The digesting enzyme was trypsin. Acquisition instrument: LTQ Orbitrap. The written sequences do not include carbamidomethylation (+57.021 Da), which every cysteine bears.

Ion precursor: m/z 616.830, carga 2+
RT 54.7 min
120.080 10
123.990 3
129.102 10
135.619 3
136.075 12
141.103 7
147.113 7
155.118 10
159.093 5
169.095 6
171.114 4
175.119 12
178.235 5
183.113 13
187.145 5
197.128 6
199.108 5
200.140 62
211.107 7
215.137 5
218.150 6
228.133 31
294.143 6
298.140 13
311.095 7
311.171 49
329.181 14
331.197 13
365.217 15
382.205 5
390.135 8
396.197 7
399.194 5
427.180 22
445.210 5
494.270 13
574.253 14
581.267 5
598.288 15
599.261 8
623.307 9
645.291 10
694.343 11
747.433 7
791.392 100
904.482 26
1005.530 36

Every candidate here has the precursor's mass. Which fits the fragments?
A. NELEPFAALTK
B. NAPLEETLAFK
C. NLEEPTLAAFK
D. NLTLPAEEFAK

D, that is, NLTLPAEEFAK.

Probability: 0.99
Labelled peaks: {"imm(F)": 120.080, "y1-H2O": 129.102, "internal-PA-CO": 141.103, "y1": 147.113, "internal-PA": 169.095, "internal-LT-CO": 187.145, "internal-LT-H2O": 197.128, "a2": 200.140, "b2-NH3": 211.107, "internal-LT": 215.137, "y2": 218.150, "b2": 228.133, "internal-PAE": 298.140, "b3-H2O": 311.171, "b3": 329.181, "y3": 365.217, "y7^2+": 396.197, "internal-PAEE": 427.180, "y4": 494.270, "internal-PAEEF": 574.253, "y5": 623.307, "internal-PAEEFA": 645.291, "y6": 694.343, "y7": 791.392, "y8": 904.482, "y9": 1005.530}